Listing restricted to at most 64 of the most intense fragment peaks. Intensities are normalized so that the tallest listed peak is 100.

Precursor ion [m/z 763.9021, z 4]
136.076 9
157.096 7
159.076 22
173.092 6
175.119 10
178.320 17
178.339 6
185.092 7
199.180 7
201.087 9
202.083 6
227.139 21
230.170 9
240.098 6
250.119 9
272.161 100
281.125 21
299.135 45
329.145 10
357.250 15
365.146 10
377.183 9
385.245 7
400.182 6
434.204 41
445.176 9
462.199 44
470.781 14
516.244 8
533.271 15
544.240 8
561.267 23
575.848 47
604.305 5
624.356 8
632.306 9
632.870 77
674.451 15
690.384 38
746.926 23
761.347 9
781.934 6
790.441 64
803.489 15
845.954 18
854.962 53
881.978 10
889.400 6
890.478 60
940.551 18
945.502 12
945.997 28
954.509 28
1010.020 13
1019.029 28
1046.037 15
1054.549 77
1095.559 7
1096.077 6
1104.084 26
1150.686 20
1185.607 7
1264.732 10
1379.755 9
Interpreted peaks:
175.119 → y1 +R
674.451 → y4 +AAK(+229.16)
803.489 → y5 +E
940.551 → y6 +H
470.781 → y6^2
1150.686 → y8 +PL
575.848 → y8^2
1264.732 → y9 +N
632.870 → y9^2
1379.755 → y10 +D
690.384 → y10^2
746.926 → y11^2 +I
790.441 → y12^2 +S
854.962 → y13^2 +E
890.478 → y14^2 +A
954.509 → y15^2 +Q
1019.029 → y16^2 +E
1054.549 → y17^2 +A
1104.084 → y18^2 +V
1185.607 → y19^2 +Y
159.076 → b2 +TG
272.161 → b3 +L
385.245 → b4 +I
945.502 → b9
624.356 → y9-NH3^2
781.934 → y12-NH3^2
845.954 → y13-H2O^2
945.997 → y15-NH3^2
1010.020 → y16-H2O^2
1046.037 → y17-NH3^2
357.250 → a4
157.096 → PS-CO internal
173.092 → AE-CO internal
185.092 → PS internal
201.087 → AE internal
202.083 → SN internal
281.125 → PSN-H2O internal
299.135 → PSN internal
329.145 → AEQ internal
365.146 → SNY internal
377.183 → NYV internal
400.182 → AEQA internal
462.199 → PSNY internal
561.267 → PSNYV internal
632.306 → PSNYVA internal
136.076 → immonium Y
230.170 → whole tag
Interpretation: TGLIPSNYVAEQAESIDNPLHEAAK(+229.16)R
Conf.: firm, 99%
Modified residues: a TMT 6/10/11-plex tag on K25
Calculated mass: 3051.5828 Da
Precursor error: -1.2 ppm
Matched intensity: 86%
Cleavages seen: 19 of 25
Protein match: Osteoclast-stimulating factor 1 (OSTF1, Q92882)
Order taken from the database: T1-G2, P5-N7, P19-L20, A23-K25

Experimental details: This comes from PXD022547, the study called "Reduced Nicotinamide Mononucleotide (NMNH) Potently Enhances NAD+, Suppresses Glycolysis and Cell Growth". Sample origin: Homo sapiens. The sample: material: cultured cells. Enzymatic digestion was performed using trypsin. Fragmentation was carried out by HCD, with Orbitrap Fusion Lumos as the instrument.